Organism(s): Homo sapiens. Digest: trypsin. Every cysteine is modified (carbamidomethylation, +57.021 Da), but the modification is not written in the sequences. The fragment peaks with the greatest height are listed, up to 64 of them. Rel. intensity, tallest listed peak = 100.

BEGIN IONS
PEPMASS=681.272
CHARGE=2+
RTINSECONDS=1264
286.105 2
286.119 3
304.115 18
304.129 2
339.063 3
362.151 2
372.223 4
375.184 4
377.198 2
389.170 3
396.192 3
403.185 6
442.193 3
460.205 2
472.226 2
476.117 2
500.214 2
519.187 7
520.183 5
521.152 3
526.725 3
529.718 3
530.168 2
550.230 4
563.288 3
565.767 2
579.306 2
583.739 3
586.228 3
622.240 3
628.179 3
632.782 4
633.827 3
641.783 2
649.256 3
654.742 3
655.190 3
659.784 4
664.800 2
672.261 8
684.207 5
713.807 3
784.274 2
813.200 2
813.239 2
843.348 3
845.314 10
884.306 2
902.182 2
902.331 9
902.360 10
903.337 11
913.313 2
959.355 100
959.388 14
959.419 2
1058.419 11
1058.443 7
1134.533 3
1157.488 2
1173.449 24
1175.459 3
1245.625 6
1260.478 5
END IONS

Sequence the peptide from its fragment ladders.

Precursor record: m/z 681.272 | charge 2+ | neutral mass 1360.529 Da.

y series read C-terminus first; origin at water plus a proton (19.018):
y(n) 519.187: +500.169 = an open gap
y(n) 845.314: +326.127 = maybe Y + Y
y(n) 902.331: +57.017 = G
y(n) 959.355: +57.024 = G
y(n) 1058.419: +99.064 = V
y(n) 1173.449: +115.030 = D
y(n) 1260.478: +87.029 = S
Step from the final y ion to the whole peptide (MH+): 101.06 = T

In the b series, reading runs from the N-terminus and begins at a proton (1.007):
b(n) 304.115: +303.108 = an open gap
b(n) 403.185: +99.070 = V
b(n) 460.205: +57.020 = G
b(n) 843.348: +383.143 = an open gap
End of the b ladder to MH+ - H2O: 500.18 = an open gap

Together the steps give TSDVGG<326.127><500.169>, with each open stretch written as its mass.

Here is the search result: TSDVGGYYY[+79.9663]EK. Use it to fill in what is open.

326.127 Da is YY, whose residues add up to 326.127.
500.169 Da is Y[+79.9663]EK, whose residues add up to 500.167.
Peptide mass: 1360.522 Da (calculated).

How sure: highly likely
Fragment ions:
* 286.105 = b3-H2O
* 304.115 = b3
* 403.185 = b4
* 442.193 = b5-H2O
* 460.205 = b5
* 519.187 = y3
* 529.718 = y8++
* 622.240 = y10-NH3++
* 672.261 = precursor-H2O++
* 843.348 = b8
* 845.314 = y5
* 884.306 = y6-H2O
* 902.331 = y6
* 959.355 = y7
* 1058.419 = y8
* 1173.449 = y9
* 1260.478 = y10